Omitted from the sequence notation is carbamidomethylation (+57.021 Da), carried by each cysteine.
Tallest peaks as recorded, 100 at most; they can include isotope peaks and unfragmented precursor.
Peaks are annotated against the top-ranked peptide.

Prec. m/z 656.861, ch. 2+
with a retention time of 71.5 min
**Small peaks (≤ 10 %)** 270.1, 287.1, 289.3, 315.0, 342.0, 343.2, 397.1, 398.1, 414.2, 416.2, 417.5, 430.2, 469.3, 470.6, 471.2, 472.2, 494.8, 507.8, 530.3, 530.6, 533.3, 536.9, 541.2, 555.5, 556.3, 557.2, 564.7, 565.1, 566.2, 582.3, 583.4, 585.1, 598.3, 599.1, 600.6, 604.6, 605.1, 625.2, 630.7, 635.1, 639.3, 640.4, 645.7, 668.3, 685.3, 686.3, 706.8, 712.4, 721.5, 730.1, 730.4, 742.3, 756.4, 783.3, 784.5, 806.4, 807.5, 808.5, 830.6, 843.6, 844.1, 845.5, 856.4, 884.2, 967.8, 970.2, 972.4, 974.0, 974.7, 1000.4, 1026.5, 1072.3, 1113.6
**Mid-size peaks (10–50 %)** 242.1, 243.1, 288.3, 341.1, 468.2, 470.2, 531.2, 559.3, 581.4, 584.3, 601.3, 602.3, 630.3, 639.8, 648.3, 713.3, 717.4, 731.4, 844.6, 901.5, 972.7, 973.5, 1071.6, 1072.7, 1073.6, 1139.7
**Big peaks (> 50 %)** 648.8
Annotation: y2 (288.3), y3 (416.2), y4 (530.3), y5 (601.3), y6 (730.4), y7 (843.6), y8 (972.7), y9 (1071.6), b2 (242.1), b3 (341.1), b4 (470.2), y2-H2O (270.1), y5-NH3 (584.3), y6-NH3 (713.3), b5-NH3 (566.2), precursor-NH3^2+ (648.8)
Proposed sequence: IQVELEANQLR 0.99
Chemical formula: C56H97N17O19
Calculated monoisotopic mass: 1311.7147 Da
Bonds covered: 8 of 10
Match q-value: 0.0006
Protein's organism: Prymnesium parvum
Residues whose order the peaks leave open: I1-Q2, L10-R11

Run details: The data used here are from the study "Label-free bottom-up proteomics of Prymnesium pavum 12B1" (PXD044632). Material from Prymnesium parvum was analysed. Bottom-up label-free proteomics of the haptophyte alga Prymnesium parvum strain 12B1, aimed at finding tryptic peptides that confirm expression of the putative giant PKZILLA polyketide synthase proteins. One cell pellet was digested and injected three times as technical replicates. Sample conditions: strain: 12B1; material: lyophilized cell pellet; extract: tryptic peptides (urea/SDS lysate). Enzyme used for proteolysis: trypsin. Instrument: Orbitrap Fusion (fragmentation by CID). Low-resolution MS/MS; allow 0.5 m/z on fragment masses.